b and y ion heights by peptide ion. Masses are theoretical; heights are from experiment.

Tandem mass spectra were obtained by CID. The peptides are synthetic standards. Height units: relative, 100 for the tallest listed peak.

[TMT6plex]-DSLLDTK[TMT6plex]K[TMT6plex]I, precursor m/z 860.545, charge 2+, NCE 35
-----
peak(688.450, 100) y8 2+
peak(773.424, 78) b5
peak(947.665, 62) y4
peak(794.997, 42) b8 2+
peak(474.336, 37) y4 2+
peak(1062.692, 16) y5
peak(1375.892, 12) y8
peak(545.313, 11) b3
peak(658.397, 10) b4
peak(1175.776, 10) y6
peak(345.197, 8) b1
peak(432.229, 6) b2
peak(489.360, 6) y2
peak(531.850, 5) y5 2+
peak(616.369, 5) b7 2+
peak(1231.730, 5) b7
peak(588.392, 4) y6 2+
peak(1288.860, 2) y7
peak(874.472, 1) b6
-----

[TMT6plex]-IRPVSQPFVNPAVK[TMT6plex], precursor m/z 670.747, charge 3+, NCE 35
-----
peak(643.434, 100) y4
peak(684.404, 78) b10 2+
peak(627.382, 74) b9 2+
peak(577.848, 64) b8 2+
peak(757.477, 46) y5
peak(376.276, 30) y1
peak(475.344, 29) y2
peak(768.448, 28) b12 2+
peak(504.314, 21) b7 2+
peak(322.221, 18) y4 2+
peak(546.381, 17) y3
peak(910.567, 17) b6
peak(817.983, 14) b13 2+
peak(455.787, 12) b6 2+
peak(856.545, 12) y6
peak(732.930, 9) b11 2+
peak(1253.757, 9) b9
peak(550.837, 8) y8 2+
peak(1367.800, 8) b10
peak(1154.688, 7) b8
peak(379.242, 4) y5 2+
peak(756.443, 4) y12 2+
peak(1100.667, 4) y8
peak(499.355, 3) b2
peak(834.493, 3) y13 2+
peak(1003.614, 3) y7
peak(343.254, 1) b1
peak(391.758, 1) b5 2+
peak(614.866, 1) y9 2+
peak(695.477, 1) b4
-----

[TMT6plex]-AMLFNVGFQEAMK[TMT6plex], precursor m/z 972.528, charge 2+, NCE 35
-----
peak(1039.544, 100) y7
peak(806.443, 65) b5
peak(905.512, 64) b6
peak(545.332, 40) b3
peak(1252.656, 40) y9
peak(1399.724, 32) y10
peak(432.248, 31) b2
peak(692.400, 31) b4
peak(578.353, 30) y3
peak(1138.613, 27) y8
peak(1366.703, 19) b10
peak(376.276, 18) y1
peak(835.455, 18) y5
peak(707.396, 16) y4
peak(1109.602, 15) b8
peak(962.533, 14) b7
peak(507.316, 13) y2
peak(1237.660, 13) b9
peak(1512.808, 13) y11
peak(1568.780, 12) b12
peak(301.207, 11) b1
peak(982.523, 11) y6
peak(1437.740, 11) b11
peak(1643.849, 8) y12
-----

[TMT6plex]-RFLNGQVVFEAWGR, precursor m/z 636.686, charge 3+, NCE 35
-----
peak(473.277, 100) b6 2+
peak(765.368, 91) y6
peak(522.811, 89) b7 2+
peak(710.401, 83) b10 2+
peak(572.345, 79) b8 2+
peak(489.257, 65) y4
peak(618.299, 62) y5
peak(864.436, 58) y7
peak(745.919, 46) b11 2+
peak(867.470, 27) b13 2+
peak(646.424, 24) b3
peak(418.220, 23) y3
peak(963.505, 20) y8
peak(760.467, 19) b4
peak(945.547, 18) b6
peak(1044.615, 13) b7
peak(409.248, 9) b5 2+
peak(817.488, 7) b5
peak(380.737, 5) b4 2+
peak(838.959, 5) b12 2+
peak(546.285, 4) y9 2+
peak(1143.684, 4) b8
peak(232.140, 3) y2
peak(688.359, 3) y12 2+
peak(1091.563, 3) y9
peak(1148.585, 3) y10
peak(309.653, 2) y5 2+
peak(383.188, 2) y6 2+
peak(386.271, 2) b1
peak(432.722, 2) y7 2+
peak(482.256, 2) y8 2+
peak(533.340, 2) b2
peak(574.796, 2) y10 2+
peak(631.817, 2) y11 2+
peak(1262.628, 2) y11
peak(323.716, 1) b3 2+
peak(1375.712, 1) y12
peak(1490.832, 1) b11
-----

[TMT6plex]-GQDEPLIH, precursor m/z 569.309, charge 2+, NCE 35
-----
peak(982.541, 100) b7
peak(869.457, 49) b6
peak(530.277, 46) b3
peak(659.320, 41) b4
peak(479.298, 18) y4
peak(269.161, 12) y2
peak(608.340, 11) y5
peak(415.250, 2) b2
peak(756.373, 2) b5
peak(382.245, 1) y3
-----

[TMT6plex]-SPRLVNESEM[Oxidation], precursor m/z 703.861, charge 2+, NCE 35
-----
peak(621.338, 100) b9 2+
peak(513.301, 38) b7 2+
peak(1090.520, 15) y9
peak(556.817, 13) b8 2+
peak(317.202, 10) b1
peak(1241.669, 9) b9
peak(448.779, 7) b6 2+
peak(782.509, 7) b5
peak(1025.594, 7) b7
peak(570.356, 4) b3
peak(1112.626, 4) b8
peak(391.758, 3) b5 2+
peak(625.213, 3) y5
peak(896.552, 3) b6
peak(382.128, 2) y3
peak(295.096, 1) y2
peak(683.440, 1) b4
peak(837.366, 1) y7
-----

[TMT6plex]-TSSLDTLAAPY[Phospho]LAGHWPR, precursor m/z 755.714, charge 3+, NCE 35
-----
peak(588.771, 100) y9 2+
peak(723.369, 72) y6
peak(624.290, 67) y10 2+
peak(733.393, 65) b5
peak(1089.599, 62) b9
peak(1176.535, 60) y9
peak(1018.562, 42) b8
peak(834.441, 28) b6
peak(652.331, 27) y5
peak(947.525, 23) b7
peak(1046.011, 23) b17 2+
peak(904.445, 22) b15 2+
peak(997.485, 20) b16 2+
peak(924.446, 19) y16 2+
peak(458.251, 17) y3
peak(836.453, 15) y7
peak(618.366, 12) b4
peak(659.808, 12) y11 2+
peak(716.350, 12) y12 2+
peak(418.250, 11) b2
peak(595.310, 10) y4
peak(1247.572, 10) y10
peak(272.172, 7) y2
peak(505.282, 6) b3
peak(766.874, 6) y13 2+
peak(1079.482, 6) y8
peak(1318.609, 6) y11
peak(229.629, 5) y3 2+
peak(540.245, 5) y8 2+
peak(824.388, 5) y14 2+
peak(880.930, 5) y15 2+
peak(967.962, 5) y17 2+
peak(331.218, 3) b1
peak(418.730, 3) y7 2+
-----

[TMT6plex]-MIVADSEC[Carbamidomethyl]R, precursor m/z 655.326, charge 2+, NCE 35
-----
peak(759.427, 100) b5
peak(551.224, 93) y4
peak(335.150, 42) y2
peak(975.502, 37) b7
peak(474.295, 19) b2
peak(836.357, 19) y7
peak(949.441, 19) y8
peak(361.211, 18) b1
peak(573.363, 18) b3
peak(737.288, 11) y6
peak(644.400, 10) b4
peak(846.459, 7) b6
peak(333.629, 6) y5 2+
peak(1135.532, 5) b8
peak(666.251, 3) y5
peak(475.224, 2) y8 2+
-----

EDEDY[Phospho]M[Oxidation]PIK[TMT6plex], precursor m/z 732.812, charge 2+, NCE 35
-----
peak(586.413, 100) y3
peak(376.276, 49) y1
peak(879.211, 22) b6
peak(1089.348, 17) b8
peak(489.360, 6) y2
peak(610.777, 5) y7 2+
peak(668.291, 5) y8 2+
peak(976.478, 5) y5
peak(1091.505, 5) y6
peak(367.228, 2) y4 2+
peak(546.256, 2) y6 2+
peak(374.119, 1) b3
-----

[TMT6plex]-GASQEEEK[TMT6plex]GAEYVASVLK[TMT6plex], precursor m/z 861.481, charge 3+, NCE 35
-----
peak(659.356, 100) b8 2+
peak(918.973, 73) b13 2+
peak(376.276, 59) y1
peak(746.497, 55) y5
peak(489.360, 50) y2
peak(787.907, 50) b11 2+
peak(869.438, 50) b12 2+
peak(675.460, 41) y4
peak(811.998, 32) y11 2+
peak(831.405, 32) b6
peak(845.566, 32) y6
peak(998.007, 32) b15 2+
peak(954.491, 27) b14 2+
peak(960.447, 27) b7
peak(1008.629, 27) y7
peak(1047.541, 27) b16 2+
peak(702.362, 23) b5
peak(445.261, 18) b3
peak(588.428, 18) y3
peak(1137.672, 18) y8
peak(687.867, 14) b9 2+
peak(876.519, 14) y12 2+
peak(1104.083, 14) b17 2+
peak(1113.107, 14) y16 2+
peak(1265.730, 14) y10
peak(604.858, 9) y9 2+
peak(941.040, 9) y13 2+
peak(1005.562, 9) y14 2+
peak(569.339, 5) y8 2+
peak(573.319, 5) b4
peak(1208.709, 5) y9
peak(1317.705, 5) b8
-----

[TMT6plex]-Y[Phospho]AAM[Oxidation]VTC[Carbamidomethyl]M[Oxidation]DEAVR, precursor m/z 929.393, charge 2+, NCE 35
-----
peak(474.267, 100) y4
peak(896.360, 73) y7
peak(1384.519, 54) b9
peak(861.378, 47) b5
peak(997.408, 44) y8
peak(1385.586, 44) y12
peak(473.200, 29) b1
peak(615.274, 28) b3
peak(762.310, 26) b4
peak(1096.476, 25) y9
peak(345.224, 20) y3
peak(1683.667, 17) b12
peak(544.237, 15) b2
peak(1513.561, 12) b10
peak(589.294, 11) y5
peak(1314.549, 10) y11
peak(1243.512, 9) y10
peak(736.329, 8) y6
peak(1269.492, 8) b8
peak(1584.598, 6) b11
peak(962.426, 5) b6
peak(1122.456, 5) b7
peak(274.187, 3) y2
peak(693.297, 3) y12 2+
peak(657.778, 2) y11 2+
peak(548.742, 1) y9 2+
-----

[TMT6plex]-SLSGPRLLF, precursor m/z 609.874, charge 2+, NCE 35
-----
peak(527.335, 100) b8 2+
peak(414.250, 75) b6 2+
peak(470.793, 32) b7 2+
peak(789.462, 26) y7
peak(517.318, 25) b3
peak(574.340, 21) b4
peak(902.546, 21) y8
peak(317.202, 18) b1
peak(430.286, 16) b2
peak(702.430, 15) y6
peak(645.408, 9) y5
peak(279.170, 3) y2
peak(548.355, 2) y4
peak(671.393, 2) b5
peak(827.494, 2) b6
peak(940.578, 2) b7
peak(1053.662, 2) b8
peak(392.254, 1) y3
-----

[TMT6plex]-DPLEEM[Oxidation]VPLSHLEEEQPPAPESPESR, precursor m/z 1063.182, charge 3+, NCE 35
-----
peak(801.374, 100) y7
peak(1194.575, 84) y11
peak(932.964, 49) b14 2+
peak(997.485, 49) b15 2+
peak(868.442, 45) b13 2+
peak(575.278, 44) y5
peak(960.455, 40) b6
peak(1422.174, 38) y25 2+
peak(969.464, 35) y9
peak(345.197, 27) b1
peak(533.762, 25) y10 2+
peak(1307.133, 24) b21 2+
peak(747.379, 22) b11 2+
peak(803.921, 22) b12 2+
peak(1581.703, 22) y14
peak(1110.041, 20) b17 2+
peak(1269.660, 20) b9
peak(813.419, 16) b5
peak(872.411, 16) y8
peak(1323.618, 16) y12
peak(1452.660, 16) y13
peak(488.246, 15) y4
peak(1066.516, 15) y10
peak(684.377, 13) b4
peak(916.427, 13) y16 2+
peak(1356.692, 13) b10
peak(1350.649, 11) b22 2+
peak(1463.697, 11) b24 2+
peak(1694.787, 11) y15
peak(1507.213, 9) b25 2+
peak(555.334, 5) b3
peak(1493.751, 5) b11
peak(597.791, 4) y11 2+
peak(662.312, 4) y12 2+
peak(704.321, 4) y6
peak(791.355, 4) y14 2+
peak(959.943, 4) y17 2+
peak(1016.485, 4) y18 2+
peak(1114.545, 4) y20 2+
peak(1158.567, 4) b18 2+
peak(1188.063, 4) y21 2+
peak(1252.584, 4) y22 2+
peak(1993.963, 4) b15
peak(726.834, 2) y13 2+
peak(847.897, 2) y15 2+
peak(1156.576, 2) b8
peak(1242.612, 2) b20 2+
peak(1831.846, 2) y16
-----

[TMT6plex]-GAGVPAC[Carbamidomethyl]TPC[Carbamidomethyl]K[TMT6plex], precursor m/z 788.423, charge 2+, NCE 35
-----
peak(1062.527, 100) y7
peak(514.319, 54) b4
peak(415.250, 32) b3
peak(633.359, 31) y3
peak(943.487, 12) b8
peak(734.407, 9) y4
peak(358.229, 7) b2
peak(894.438, 6) y5
peak(1218.617, 6) y9
peak(376.276, 5) y1
peak(842.439, 5) b7
peak(682.409, 4) b6
peak(287.192, 3) b1
peak(965.475, 3) y6
peak(536.306, 2) y2
peak(1161.596, 2) y8
peak(1289.654, 2) y10
peak(531.767, 1) y7 2+
peak(611.371, 1) b5
peak(1200.570, 1) b10
-----